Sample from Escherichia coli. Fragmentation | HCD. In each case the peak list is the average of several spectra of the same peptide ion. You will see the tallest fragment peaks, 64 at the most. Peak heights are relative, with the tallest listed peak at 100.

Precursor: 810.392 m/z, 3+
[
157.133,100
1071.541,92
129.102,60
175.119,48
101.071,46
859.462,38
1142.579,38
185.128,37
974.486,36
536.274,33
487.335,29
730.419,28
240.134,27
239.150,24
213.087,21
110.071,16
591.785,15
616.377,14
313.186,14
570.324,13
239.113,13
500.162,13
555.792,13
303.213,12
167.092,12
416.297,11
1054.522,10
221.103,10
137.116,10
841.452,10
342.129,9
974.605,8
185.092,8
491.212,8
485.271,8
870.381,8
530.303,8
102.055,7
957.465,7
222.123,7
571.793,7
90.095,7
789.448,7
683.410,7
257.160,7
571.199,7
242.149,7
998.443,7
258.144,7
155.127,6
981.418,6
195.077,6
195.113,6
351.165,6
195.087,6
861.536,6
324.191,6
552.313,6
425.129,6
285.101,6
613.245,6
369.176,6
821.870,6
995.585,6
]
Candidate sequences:
* AIQKELGEM(cam)DDAPDENEALKR: likely
* AIQKELGE(cam)MDDAPDENEALKR: long shot
* AIQKELGEMD(cam)DAPDENEALKR: long shot
* AIQKELGEMDD(cam)APDENEALKR: long shot
Localization is not certain.
Protein match: Lon protease (lon, P0A9M0)
Residues: 236-256
Assigned peaks under the best match: 175.119 y1 +R, 303.213 y2 +K, 416.297 y3 +L, 487.335 y4 +A, 616.377 y5 +E, 730.419 y6 +N, 859.462 y7 +E, 974.486 y8 +D, 1071.541 y9 +P, 536.274 y9^2+, 1142.579 y10 +A, 571.793 y10^2+, 185.128 b2 +AI, 313.186 b3 +Q, 570.324 b5 +KE, 683.410 b6 +L, 841.452 y7-18, 957.465 y8-17, 1054.522 y9-17, 552.313 b5-18, 157.133 a2, 185.092 int(PD-28), 213.087 int(PD), 240.134 int(KE-18), 242.149 int(IQ), 257.160 int(QK), 258.144 int(KE), 342.129 int(PDE), 101.071 immonium Q, 102.055 immonium E